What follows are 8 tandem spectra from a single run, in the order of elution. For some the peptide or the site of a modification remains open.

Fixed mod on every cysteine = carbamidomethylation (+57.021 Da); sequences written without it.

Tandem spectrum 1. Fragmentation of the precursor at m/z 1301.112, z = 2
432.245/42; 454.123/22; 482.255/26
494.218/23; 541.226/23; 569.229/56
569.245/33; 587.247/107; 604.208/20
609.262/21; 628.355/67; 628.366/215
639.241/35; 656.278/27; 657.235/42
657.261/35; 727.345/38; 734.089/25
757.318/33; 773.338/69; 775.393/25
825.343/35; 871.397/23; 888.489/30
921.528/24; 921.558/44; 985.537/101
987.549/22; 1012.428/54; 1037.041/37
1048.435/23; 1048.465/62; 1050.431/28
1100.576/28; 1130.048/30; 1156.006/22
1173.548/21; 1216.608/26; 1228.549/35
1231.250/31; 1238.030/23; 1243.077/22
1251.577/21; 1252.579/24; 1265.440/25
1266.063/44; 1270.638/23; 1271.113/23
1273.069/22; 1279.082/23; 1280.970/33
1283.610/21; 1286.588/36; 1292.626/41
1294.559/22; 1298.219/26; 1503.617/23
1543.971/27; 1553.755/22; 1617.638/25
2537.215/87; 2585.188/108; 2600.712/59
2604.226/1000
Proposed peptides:
1) NNDGSVSVSSTPNQDNPLM[Oxidation]PVADVK - 90%
Bond coverage: 8 of 24; Order not shown by the fragments: N1-V6, S7-V8, S9-T11, P12-N16, P20-V21, A22-K25
Annotation: 432.245 (y4); 628.366 (y6); 775.393 (y7); 888.489 (y8); 985.537 (y9); 1553.755 (y14); 587.247 (b6); 773.338 (b8); 1048.465 (b11); 569.229 (b6-H2O); 657.235 (b7-NH3)

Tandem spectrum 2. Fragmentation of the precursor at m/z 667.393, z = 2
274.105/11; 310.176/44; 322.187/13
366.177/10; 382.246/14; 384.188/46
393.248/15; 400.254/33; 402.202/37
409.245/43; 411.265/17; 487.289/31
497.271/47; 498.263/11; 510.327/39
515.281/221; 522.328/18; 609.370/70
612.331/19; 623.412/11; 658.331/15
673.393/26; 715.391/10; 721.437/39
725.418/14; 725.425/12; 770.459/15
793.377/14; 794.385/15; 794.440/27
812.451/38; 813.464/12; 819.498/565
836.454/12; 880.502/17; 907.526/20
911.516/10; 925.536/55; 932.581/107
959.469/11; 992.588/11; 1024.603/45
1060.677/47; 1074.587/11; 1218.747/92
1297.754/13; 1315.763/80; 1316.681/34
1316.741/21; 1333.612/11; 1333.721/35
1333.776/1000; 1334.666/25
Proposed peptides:
1) DGTKIPISIVYK - 99%
Bond coverage: 9 of 11; Order not shown by the fragments: G2-T3, Y11-K12
Annotation: 310.176 (y2); 409.245 (y3); 522.328 (y4); 819.498 (y7); 932.581 (y8); 1060.677 (y9); 1218.747 (y11); 274.105 (b3); 402.202 (b4); 515.281 (b5); 612.331 (b6); 725.418 (b7); 812.451 (b8); 925.536 (b9); 1024.603 (b10); 384.188 (b4-H2O); 497.271 (b5-H2O); 794.440 (b8-H2O); 907.526 (b9-H2O); 487.289 (a5); 1333.776 (precursor); 400.254 (internal GTKI); 510.327 (internal PISIV); 673.393 (internal PISIVY)

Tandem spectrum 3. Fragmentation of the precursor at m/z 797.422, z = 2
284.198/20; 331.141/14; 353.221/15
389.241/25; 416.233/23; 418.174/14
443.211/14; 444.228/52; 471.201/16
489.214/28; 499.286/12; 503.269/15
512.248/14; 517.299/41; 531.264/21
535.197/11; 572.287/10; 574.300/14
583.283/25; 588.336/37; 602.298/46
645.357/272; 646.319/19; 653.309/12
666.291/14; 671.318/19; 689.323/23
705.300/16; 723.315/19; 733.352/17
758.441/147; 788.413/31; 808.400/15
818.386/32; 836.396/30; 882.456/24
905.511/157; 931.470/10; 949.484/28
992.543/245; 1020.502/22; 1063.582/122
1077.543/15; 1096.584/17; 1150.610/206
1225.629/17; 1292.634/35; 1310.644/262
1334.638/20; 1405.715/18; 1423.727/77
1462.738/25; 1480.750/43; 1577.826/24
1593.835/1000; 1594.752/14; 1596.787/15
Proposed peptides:
1) IGICSASFLGAQEIK - 99%
Bond coverage: 13 of 14; Order not shown by the fragments: I14-K15
Annotation: 389.241 (y3); 517.299 (y4); 588.336 (y5); 645.357 (y6); 758.441 (y7); 905.511 (y8); 992.543 (y9); 1063.582 (y10); 1150.610 (y11); 1310.644 (y12); 1423.727 (y13); 1480.750 (y14); 284.198 (b3); 444.228 (b4); 531.264 (b5); 602.298 (b6); 836.396 (b8); 949.484 (b9); 1077.543 (b11); 1334.638 (b13); 499.286 (y4-H2O); 1292.634 (y12-H2O); 1405.715 (y13-H2O); 1462.738 (y14-H2O); 671.318 (b7-H2O); 818.386 (b8-H2O); 931.470 (b9-H2O); 416.233 (a4); 503.269 (a5); 574.300 (a6); 808.400 (a8); 788.413 (precursor-H2O++); 1593.835 (precursor); 331.141 (internal GIC); 418.174 (internal GICS)

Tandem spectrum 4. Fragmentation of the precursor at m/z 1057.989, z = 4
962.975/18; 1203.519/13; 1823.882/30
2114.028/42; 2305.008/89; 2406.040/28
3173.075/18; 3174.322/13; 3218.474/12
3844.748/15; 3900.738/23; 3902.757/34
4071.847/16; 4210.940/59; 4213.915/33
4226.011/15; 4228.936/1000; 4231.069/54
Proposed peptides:
1) GTGIGDYAYLAQKEENLTPYQEYLEGQGGRDDGGYDASK - 60%
2) another sequence or form - 40%
Annotation: 2305.008 (y21); 2406.040 (y22); 1203.519 (y22++); 3218.474 (y29); 3900.738 (y35); 1823.882 (b17); 962.975 (b18++); 4228.936 (precursor)

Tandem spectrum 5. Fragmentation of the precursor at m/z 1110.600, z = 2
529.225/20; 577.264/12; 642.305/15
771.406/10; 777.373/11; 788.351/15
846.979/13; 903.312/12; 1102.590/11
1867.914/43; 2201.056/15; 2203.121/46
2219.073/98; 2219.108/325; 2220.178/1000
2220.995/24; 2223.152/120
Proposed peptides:
1) NEAVDIYPTQVKDVLTISSK - 60%
2) another sequence or form - 40%
Annotation: 529.225 (b5); 642.305 (b6); 788.351 (b7-NH3); 2220.178 (precursor)

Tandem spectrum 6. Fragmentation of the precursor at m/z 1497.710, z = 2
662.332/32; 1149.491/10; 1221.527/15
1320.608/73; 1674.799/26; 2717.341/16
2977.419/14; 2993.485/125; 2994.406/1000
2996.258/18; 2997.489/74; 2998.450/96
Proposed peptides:
1) TNINDQTESFAVPAECNLSQLATDEVK - 60%
2) another sequence or form - 40%
Annotation: 662.332 (y6); 1674.799 (y15); 1221.527 (b11); 1320.608 (b12); 2994.406 (precursor)

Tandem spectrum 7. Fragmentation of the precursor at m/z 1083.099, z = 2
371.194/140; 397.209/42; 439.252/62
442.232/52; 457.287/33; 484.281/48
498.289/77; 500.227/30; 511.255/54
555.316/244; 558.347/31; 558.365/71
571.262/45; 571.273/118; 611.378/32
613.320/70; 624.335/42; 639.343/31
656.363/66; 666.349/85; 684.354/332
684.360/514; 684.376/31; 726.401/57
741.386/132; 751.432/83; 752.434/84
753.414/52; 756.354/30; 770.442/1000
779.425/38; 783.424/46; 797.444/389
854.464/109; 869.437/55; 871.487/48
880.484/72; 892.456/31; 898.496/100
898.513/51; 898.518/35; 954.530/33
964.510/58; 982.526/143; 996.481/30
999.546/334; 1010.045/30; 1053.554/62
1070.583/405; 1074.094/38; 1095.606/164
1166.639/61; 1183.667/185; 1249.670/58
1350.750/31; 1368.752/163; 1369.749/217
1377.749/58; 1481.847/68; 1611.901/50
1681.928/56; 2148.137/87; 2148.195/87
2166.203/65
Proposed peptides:
1) IADALAELGQLATQPDANIIK - 99%
Bond coverage: 12 of 20; Source protein: Isocitrate dehydrogenase [NADP] (D1632_09180, A0A3M7LB53); Order not shown by the fragments: I1-A4, P15-D16, A17-K21
Annotation: 558.365 (y5); 770.442 (y7); 898.496 (y8); 999.546 (y9); 1070.583 (y10); 1183.667 (y11); 656.363 (y12++); 1368.752 (y13); 1481.847 (y14); 1681.928 (y16); 371.194 (b4); 484.281 (b5); 555.316 (b6); 684.354 (b7); 797.444 (b8); 854.464 (b9); 982.526 (b10); 1095.606 (b11); 1166.639 (b12); 752.434 (y7-H2O); 753.414 (y7-NH3); 880.484 (y8-H2O); 1053.554 (y10-NH3); 1350.750 (y13-H2O); 666.349 (b7-H2O); 779.425 (b8-H2O); 964.510 (b10-H2O); 1249.670 (b13-H2O); 1377.749 (b14-H2O); 954.530 (a10); 1074.094 (precursor-H2O++); 511.255 (internal PDANI); 624.335 (internal PDANII); 1369.749 (y13 13C)

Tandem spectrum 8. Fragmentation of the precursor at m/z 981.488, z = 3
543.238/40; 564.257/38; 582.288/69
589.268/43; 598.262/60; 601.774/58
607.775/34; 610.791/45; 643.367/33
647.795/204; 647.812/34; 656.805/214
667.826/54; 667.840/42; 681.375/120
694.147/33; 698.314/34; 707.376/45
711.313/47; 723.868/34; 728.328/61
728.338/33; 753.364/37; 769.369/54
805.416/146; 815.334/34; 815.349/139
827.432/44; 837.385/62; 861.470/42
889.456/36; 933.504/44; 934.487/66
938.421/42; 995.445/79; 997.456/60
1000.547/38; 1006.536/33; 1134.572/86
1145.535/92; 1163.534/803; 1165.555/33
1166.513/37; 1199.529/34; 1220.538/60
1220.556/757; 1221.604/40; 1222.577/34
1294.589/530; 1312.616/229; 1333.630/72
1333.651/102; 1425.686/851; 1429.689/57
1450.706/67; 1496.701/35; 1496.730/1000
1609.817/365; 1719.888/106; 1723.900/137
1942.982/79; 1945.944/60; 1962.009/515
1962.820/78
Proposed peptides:
1) QGVEEGGASPVDSVLAIIGPAGTDVSNMGSK - 90%
Bond coverage: 12 of 30; Source protein: Dihydrolipoamide acetyltransferase component of pyruvate dehydrogenase complex (D1632_10155, A0A3M7LB03); Order not shown by the fragments: Q1-E5, G6-A8, P10-V14, P20-A21, D24-K31
Annotation: 837.385 (y8); 938.421 (y9); 995.445 (y10); 1163.534 (y12); 1220.556 (y13); 610.791 (y13++); 1333.651 (y14); 723.868 (y15++); 543.238 (b5); 728.328 (b8); 815.349 (b9); 1312.616 (b14); 1425.686 (b15); 1496.730 (b16); 1609.817 (b17); 1145.535 (y12-H2O); 601.774 (y13-H2O++); 1429.689 (y15-NH3); 1134.572 (y24-H2O++); 1294.589 (b14-H2O)

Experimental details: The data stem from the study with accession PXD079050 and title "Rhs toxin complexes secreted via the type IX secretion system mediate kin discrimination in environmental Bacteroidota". Species: Chryseobacterium nematophagum. The sample: material: culture supernatant (secreted proteins); genotype: wild type; time: overnight culture; extract: TCA precipitation. The proteins had been digested by trypsin. Tandem mass spectra were obtained on timsTOF HT.